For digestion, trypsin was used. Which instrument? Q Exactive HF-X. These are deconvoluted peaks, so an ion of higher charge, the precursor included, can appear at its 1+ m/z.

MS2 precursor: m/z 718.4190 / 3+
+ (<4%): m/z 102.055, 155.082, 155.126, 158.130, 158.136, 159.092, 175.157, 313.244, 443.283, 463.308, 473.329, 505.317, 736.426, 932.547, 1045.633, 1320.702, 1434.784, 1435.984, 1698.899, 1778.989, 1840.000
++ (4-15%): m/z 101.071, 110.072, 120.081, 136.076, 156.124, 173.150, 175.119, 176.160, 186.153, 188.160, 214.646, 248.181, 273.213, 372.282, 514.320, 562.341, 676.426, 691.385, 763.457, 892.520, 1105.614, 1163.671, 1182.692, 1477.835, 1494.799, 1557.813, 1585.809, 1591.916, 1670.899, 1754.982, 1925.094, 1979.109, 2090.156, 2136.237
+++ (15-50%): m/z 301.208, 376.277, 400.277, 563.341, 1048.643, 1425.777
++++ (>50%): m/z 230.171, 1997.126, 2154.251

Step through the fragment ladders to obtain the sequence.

Since the precursor at m/z 718.4190 has charge 3+, its neutral mass is 2152.235 Da.

The y series is read from the C-terminus and starts from water plus a proton (19.018):
y1 376.277: +357.259 = K(+229.16)
y2 505.317: +129.040 = E
y3 562.341: +57.024 = G
y4 691.385: +129.044 = E
y5 1048.643: +357.258 = K(+229.16)
y6 1163.671: +115.028 = D
y? 1477.835: +314.164 = an open gap
Last y ion to whole peptide (MH+): 675.41 = an open gap

The b series is read from the N-terminus and starts from a proton (1.007):
b1 301.208: +300.201 = A with the terminal +229.16
b2 400.277: +99.069 = V
b3 563.341: +163.064 = Y
b4 676.426: +113.085 = L/I
b5 763.457: +87.031 = S
b? 1105.614: +342.157 = an open gap
b? 1591.916: +486.302 = a gap, perhaps E + K(+229.16)
What is left from the last b ion to MH+ less water: 543.32 = an open gap

Given the precursor mass, the b ion at 763.457 and the y ion at 1163.671 break bonds that are 227.12 apart: a gap, perhaps A + R, or L/I + N, or Q + V

So far the sequence reads [TMT6plex]-AVYLS[gap 227.12]DK[TMT6plex]EGEK[TMT6plex], with masses in place of the unread parts. Read L as L or I.

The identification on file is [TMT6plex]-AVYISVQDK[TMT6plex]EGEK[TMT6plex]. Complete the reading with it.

227.12 Da is VQ, whose residues add up to 227.127.
The peptide's calculated mass is 2152.235 Da.

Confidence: 99%
Explained peaks: 376.28 = y1 | 505.32 = y2 | 562.34 = y3 | 691.39 = y4 | 1048.64 = y5 | 1163.67 = y6 | 1477.84 = y9 | 301.21 = b1 | 400.28 = b2 | 563.34 = b3 | 676.43 = b4 | 763.46 = b5 | 1105.61 = b8 | 1591.92 = b10 | 273.21 = a1 | 372.28 = a2 | 101.07 = Imm-Q | 102.06 = Imm-E | 136.08 = Imm-Y | 230.17 = tag ion